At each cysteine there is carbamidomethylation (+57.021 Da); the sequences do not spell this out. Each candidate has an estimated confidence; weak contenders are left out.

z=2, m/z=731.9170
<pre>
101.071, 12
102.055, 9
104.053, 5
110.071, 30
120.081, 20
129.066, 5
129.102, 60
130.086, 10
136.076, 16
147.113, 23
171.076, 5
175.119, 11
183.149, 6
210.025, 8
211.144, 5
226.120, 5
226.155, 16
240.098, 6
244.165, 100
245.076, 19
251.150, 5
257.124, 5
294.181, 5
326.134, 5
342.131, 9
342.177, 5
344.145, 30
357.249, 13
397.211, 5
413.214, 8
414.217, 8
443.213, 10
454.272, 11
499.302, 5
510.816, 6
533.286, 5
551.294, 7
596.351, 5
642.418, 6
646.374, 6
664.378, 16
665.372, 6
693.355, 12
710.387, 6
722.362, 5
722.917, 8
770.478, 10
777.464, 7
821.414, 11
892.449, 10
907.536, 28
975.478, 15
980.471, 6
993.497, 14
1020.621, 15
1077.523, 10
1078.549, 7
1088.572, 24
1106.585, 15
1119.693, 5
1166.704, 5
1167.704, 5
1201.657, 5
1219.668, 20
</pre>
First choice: EDVVLHQATILPK, probability 99%
Mods: none | Calculated monoisotopic mass: 1461.8191 Da | Explained intensity: 69% | Backbone bonds with an ion: 11 of 12 | Source protein: Fatty acid synthase (FASN, P49327) | Protein's organism: Homo sapiens | Precursor neutral mass: 1461.819 Da
Explained peaks:
<pre>
101.071, 12 (immonium Q)
102.055, 9 (a1)
104.053, 5 (?)
110.071, 30 (immonium H)
120.081, 20 (?)
129.066, 5 (?)
129.102, 60 (y1-18)
130.086, 10 (y1-17)
136.076, 16 (?)
147.113, 23 (y1)
171.076, 5 (?)
175.119, 11 (?)
183.149, 6 (int. LP-28)
210.025, 8 (?)
211.144, 5 (int. LP)
226.120, 5 (?)
226.155, 16 (y2-18)
240.098, 6 (?)
244.165, 100 (y2)
245.076, 19 (b2)
251.150, 5 (int. LH)
257.124, 5 (?)
294.181, 5 (?)
326.134, 5 (b3-18)
342.131, 9 (?)
342.177, 5 (?)
344.145, 30 (b3)
357.249, 13 (y3)
397.211, 5 (?)
413.214, 8 (?)
414.217, 8 (?)
443.213, 10 (b4)
454.272, 11 (y8^2+)
499.302, 5 (?)
510.816, 6 (y9^2+)
533.286, 5 (?)
551.294, 7 (?)
596.351, 5 (?)
642.418, 6 (y6)
646.374, 6 (?)
664.378, 16 (?)
665.372, 6 (?)
693.355, 12 (b6)
710.387, 6 (?)
722.362, 5 (?)
722.917, 8 (precursor-18^2+)
770.478, 10 (y7)
777.464, 7 (?)
821.414, 11 (b7)
892.449, 10 (b8)
907.536, 28 (y8)
975.478, 15 (?)
980.471, 6 (?)
993.497, 14 (b9)
1020.621, 15 (y9)
1077.523, 10 (?)
1078.549, 7 (?)
1088.572, 24 (b10-18)
1106.585, 15 (b10)
1119.693, 5 (y10)
1166.704, 5 (?)
1167.704, 5 (?)
1201.657, 5 (b11-18)
1219.668, 20 (b11)
</pre>

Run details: The sample derives from Homo sapiens. Experimental condition: material: lung tissue; clinical group: adjacent non-malignant lung tissue; method: nanoLC-MS/MS, Q Exactive Plus, data-dependent, label-free. Fragmentation = HCD.